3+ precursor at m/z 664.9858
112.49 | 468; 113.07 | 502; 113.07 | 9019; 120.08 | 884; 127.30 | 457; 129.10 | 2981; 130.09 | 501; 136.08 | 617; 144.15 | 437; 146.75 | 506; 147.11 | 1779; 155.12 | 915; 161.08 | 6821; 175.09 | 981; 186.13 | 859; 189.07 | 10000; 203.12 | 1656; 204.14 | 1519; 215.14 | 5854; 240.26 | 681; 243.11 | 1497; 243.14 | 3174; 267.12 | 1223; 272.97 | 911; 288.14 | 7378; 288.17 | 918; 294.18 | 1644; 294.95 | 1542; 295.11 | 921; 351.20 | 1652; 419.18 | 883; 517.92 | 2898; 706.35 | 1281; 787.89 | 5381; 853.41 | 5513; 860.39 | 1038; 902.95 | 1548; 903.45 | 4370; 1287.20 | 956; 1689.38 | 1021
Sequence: GMVMYTSKDRYFYFGK
Est. probability: 0.90
Modifications: none
Theoretical neutral mass: 1991.9274 Da
Precursor error: +4.1 ppm
Backbone bonds with an ion: 7 of 15
Species: Homo sapiens
What each peak is:
189.07,b2
288.14,b3
161.08,a2
853.41,y13++
787.89,y12++
129.10,y1-H2O
147.11,y1
351.20,y3
902.95,y14++
204.14,y2
706.35,y11++
267.12,internal-MY-CO
295.11,internal-MY
120.08,imm F
419.18,b4
186.13,y2-H2O
136.08,imm Y
130.09,y1-NH3

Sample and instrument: The sample is from Homo sapiens. Digest: trypsin. Fragment ions were generated by HCD.